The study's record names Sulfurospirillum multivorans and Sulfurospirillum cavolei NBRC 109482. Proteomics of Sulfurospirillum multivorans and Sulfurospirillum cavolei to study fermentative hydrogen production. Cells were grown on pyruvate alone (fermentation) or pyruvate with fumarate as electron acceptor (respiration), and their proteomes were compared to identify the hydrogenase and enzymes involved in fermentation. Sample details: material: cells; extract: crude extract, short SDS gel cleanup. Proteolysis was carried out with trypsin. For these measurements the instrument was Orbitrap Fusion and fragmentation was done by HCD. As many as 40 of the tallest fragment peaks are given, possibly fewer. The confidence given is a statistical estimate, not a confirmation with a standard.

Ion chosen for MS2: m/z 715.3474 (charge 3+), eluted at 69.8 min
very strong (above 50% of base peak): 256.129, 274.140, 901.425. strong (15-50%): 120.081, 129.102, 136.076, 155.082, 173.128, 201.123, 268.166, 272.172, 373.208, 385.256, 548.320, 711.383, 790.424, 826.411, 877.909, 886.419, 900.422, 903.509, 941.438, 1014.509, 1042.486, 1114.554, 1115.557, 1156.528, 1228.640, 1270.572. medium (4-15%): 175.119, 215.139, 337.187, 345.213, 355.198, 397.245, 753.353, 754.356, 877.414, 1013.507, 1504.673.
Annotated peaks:
* 256.129 = b3-H2O
* 274.140 = b3
* 272.172 = y2
* 886.419 = y15++
* 120.081 = immonium F
* 941.438 = y7
* 711.383 = y5
* 548.320 = y4
* 136.076 = immonium Y
* 155.082 = internal-PG
* 826.411 = y6
* 385.256 = y3
* 1042.486 = y8
* 877.909 = y15-NH3++
* 1156.528 = y9
* 1270.572 = y10
* 373.208 = b4
* 268.166 = internal-PGI
* 175.119 = y1
* 1504.673 = y12
* 355.198 = b4-H2O
* 345.213 = a4
* 877.414 = y15-H2O++
Match: SSVVPGISFNNTDDYYLPR (near certain)
Monoisotopic mass: 2143.0222 Da
Precursor error: -0.9 ppm
Share of listed intensity explained: 64%
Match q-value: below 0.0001
Protein: Outer membrane protein assembly factor BamA (SMUL_0310, A0AA86E1C2)
Position in protein: 545-563
Organism: Sulfurospirillum multivorans
Precursor neutral mass: 2143.020 Da
Further peaks fit a co-eluting peptide: TVITIFFENSTR/2 at m/z 714.38, with b2 201.123, y6 753.353, y7 900.422, y8 1013.507, y9 1114.554